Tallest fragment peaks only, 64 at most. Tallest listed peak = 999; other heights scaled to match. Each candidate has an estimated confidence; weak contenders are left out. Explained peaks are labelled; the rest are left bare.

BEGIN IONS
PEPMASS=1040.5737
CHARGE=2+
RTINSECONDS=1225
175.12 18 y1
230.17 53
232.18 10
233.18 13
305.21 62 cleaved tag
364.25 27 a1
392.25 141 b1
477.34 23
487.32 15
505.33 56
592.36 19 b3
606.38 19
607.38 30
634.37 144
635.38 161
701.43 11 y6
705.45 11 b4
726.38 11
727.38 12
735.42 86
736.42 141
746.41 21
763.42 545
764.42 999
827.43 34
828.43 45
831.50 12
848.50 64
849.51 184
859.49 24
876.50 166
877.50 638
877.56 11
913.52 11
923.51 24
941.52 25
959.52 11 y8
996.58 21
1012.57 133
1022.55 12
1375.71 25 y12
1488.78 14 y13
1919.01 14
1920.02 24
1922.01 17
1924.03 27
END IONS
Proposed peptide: [+304.2071]-SSLISSLEEEVSILNR (65%) or [+304.2071]-SLSISSLEEEVSILNR (25%)
Measured neutral mass: 2079.133 Da

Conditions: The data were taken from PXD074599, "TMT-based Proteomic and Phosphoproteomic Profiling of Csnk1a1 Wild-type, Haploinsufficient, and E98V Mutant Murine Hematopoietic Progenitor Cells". The origin of the sample is Mus musculus. SDS lysis, PAC/SP3 Lys-C/trypsin digestion, TMTpro 16-plex labelling and pooling, Ti-IMAC phosphoenrichment, high-pH fractionation (46 proteome or 12 phospho fractions), Evosep One 60 SPD, Orbitrap Exploris 480 positive Top10 DDA with HCD. Sample details: material: hematopoietic progenitor cells; extract: total proteome; mixed genotypes: Csnk1a1 wild type, heterozygous floxed, haploinsufficient, E98V mutant; fraction: 28. Proteolysis was carried out with trypsin. The fragmentation method was HCD, and the measurements were made on Orbitrap Exploris 480.